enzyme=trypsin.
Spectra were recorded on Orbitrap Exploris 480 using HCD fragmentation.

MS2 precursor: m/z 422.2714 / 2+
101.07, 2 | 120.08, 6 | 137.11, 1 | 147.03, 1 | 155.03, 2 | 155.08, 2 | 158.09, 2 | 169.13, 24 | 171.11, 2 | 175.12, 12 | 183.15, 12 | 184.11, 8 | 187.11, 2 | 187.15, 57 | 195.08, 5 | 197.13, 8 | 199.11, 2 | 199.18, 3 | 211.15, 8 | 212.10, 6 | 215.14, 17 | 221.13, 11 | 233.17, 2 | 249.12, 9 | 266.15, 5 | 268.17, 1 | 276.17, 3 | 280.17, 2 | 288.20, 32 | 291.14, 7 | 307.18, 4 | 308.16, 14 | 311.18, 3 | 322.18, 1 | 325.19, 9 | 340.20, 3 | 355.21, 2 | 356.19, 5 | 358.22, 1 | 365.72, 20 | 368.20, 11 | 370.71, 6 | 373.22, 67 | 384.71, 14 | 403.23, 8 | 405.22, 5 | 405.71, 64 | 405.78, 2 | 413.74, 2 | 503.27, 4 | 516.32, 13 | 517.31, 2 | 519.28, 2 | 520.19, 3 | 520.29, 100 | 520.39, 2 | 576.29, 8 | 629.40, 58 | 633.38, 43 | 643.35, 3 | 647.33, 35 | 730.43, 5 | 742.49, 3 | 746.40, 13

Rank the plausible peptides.
TLLIDLR, 0.99

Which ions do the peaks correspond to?
y1-NH3 at 158.09, y1 at 175.12, a2 at 187.15, b2-H2O at 197.13, b2 at 215.14, y2 at 288.20, y3 at 403.23, y4 at 516.32, y5 at 629.40, y6 at 742.49